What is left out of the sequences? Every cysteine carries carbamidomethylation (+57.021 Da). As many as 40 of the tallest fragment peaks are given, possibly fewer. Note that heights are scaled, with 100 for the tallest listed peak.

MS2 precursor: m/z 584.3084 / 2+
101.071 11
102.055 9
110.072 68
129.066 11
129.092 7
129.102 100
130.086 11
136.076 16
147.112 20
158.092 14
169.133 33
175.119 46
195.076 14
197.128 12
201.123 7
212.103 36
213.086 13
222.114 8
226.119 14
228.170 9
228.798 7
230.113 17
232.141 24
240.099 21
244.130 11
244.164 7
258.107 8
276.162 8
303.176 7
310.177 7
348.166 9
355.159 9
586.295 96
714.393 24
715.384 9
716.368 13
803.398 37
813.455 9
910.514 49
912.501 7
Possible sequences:
#1 QEPVKPQEGR, probability 99%
Formula: C49H82N16O17; Explained intensity: 40%; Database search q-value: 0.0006; Residues whose order the peaks leave open: Q1-E2, P6-E8
Identified fragments:
586.295,y5
910.514,y8
175.119,y1
232.141,y2
714.393,y6
240.099,b2-18
230.113,a2
158.092,y1-17
101.071,a1
813.455,y7
102.055,immonium E
355.159,b3
258.107,b2

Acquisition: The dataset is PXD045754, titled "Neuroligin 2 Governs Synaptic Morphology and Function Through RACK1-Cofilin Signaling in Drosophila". The sample was obtained from Drosophila melanogaster. Proteolysis: trypsin. Data were collected with HCD fragmentation on Q Exactive.